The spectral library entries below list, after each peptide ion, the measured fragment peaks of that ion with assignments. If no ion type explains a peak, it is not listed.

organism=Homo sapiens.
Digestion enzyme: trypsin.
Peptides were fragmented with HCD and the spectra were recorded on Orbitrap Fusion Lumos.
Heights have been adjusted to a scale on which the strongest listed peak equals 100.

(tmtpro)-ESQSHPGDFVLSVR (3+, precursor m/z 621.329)
[110.071, 55] [imm H]
[120.080, 8] [imm F]
[175.118, 14] [y(1)]
[201.123, 5] [int(LS)]
[270.108, 9] [int(PGD)]
[361.219, 5] [y(3)]
[417.176, 5] [int(PGDF)]
[428.217, 6] [b(5)-H2O++]
[434.257, 10] [b(1)]
[437.223, 8] [b(5)++]
[474.303, 7] [y(4)]
[495.274, 9] [y(9)++]
[521.289, 6] [b(2)]
[571.773, 6] [b(8)++]
[573.371, 7] [y(5)]
[645.307, 4] [b(9)++]
[649.347, 25] [b(3)]
[694.841, 4] [b(10)++]
[708.384, 9] [a(4)]
[718.369, 16] [b(4)-H2O]
[720.439, 24] [y(6)]
[736.379, 45] [b(4)]
[835.466, 8] [y(7)]
[845.442, 9] [a(5)]
[873.438, 10] [b(5)]
[892.487, 26] [y(8)]
[989.540, 100] [y(9)]
[1126.597, 5] [y(10)]
Est. probability: 99%

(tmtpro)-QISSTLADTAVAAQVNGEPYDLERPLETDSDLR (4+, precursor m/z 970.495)
[288.203, 100] [y(2)]
[433.273, 16] [b(1)]
[490.262, 23] [y(4)]
[546.357, 21] [b(2)]
[633.389, 18] [b(3)]
[722.375, 20] [y(12)++]
[803.458, 29] [b(5)-H2O]
[821.468, 40] [b(5)]
[909.946, 28] [y(15)++]
[910.447, 42] [y(15)++ M+1]
[934.552, 32] [b(6)]
[1005.588, 22] [b(7)]
[1059.999, 34] [y(18)++]
[1060.500, 69] [y(18)++ M+1]
[1109.532, 27] [y(19)++]
[1110.034, 55] [y(19)++ M+1]
[1120.615, 17] [b(8)]
[1173.563, 16] [y(20)++]
[1174.063, 32] [y(20)++ M+1]
[1209.080, 34] [y(21)++]
[1209.582, 71] [y(21)++ M+1]
[1244.599, 26] [y(22)++]
[1245.101, 75] [y(22)++ M+1]
[1294.134, 15] [y(23)++]
[1294.635, 41] [y(23)++ M+1]
Est. probability: 99%